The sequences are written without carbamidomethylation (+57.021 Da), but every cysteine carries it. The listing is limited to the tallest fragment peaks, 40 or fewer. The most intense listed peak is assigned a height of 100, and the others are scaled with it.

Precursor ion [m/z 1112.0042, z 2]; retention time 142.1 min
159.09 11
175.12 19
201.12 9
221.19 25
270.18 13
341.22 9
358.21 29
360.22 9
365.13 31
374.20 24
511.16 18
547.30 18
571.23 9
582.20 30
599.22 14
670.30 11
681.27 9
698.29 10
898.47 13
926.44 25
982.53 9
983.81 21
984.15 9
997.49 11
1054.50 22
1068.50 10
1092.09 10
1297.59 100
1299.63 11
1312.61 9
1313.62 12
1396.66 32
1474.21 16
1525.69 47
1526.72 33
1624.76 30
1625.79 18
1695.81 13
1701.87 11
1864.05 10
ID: CGFYAVEVWGGATYDVCLR (confidence 99%)
Elemental formula: C100H143N25O29S2; Intensity explained: 51%; Cleavages seen: 10 of 18; Protein: Pyruvate carboxylase subunit B (ENJ61_02655, A0A7C5L272); Position in protein: 58-76; Neutral mass: 2221.994 Da
Peak identities:
159.09 Imm-W
175.12 y1
365.13 b3
547.30 y4
571.23 a5
599.22 b5
670.30 a6
698.29 b6
926.44 y7
1054.50 y9
1297.59 y11
1396.66 y12
1525.69 y13
1624.76 y14
1695.81 y15

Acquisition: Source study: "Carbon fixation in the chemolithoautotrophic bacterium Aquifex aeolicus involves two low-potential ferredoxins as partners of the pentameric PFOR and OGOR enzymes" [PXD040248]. Derived from Aquifex aeolicus. The sample: strain: VF5; material: cells; medium: SME mineral medium with H2/CO2 and thiosulfate; time: late exponential phase; extract: soluble fraction. Proteolysis: trypsin. Acquisition details: instrument Q Exactive, fragmentation HCD.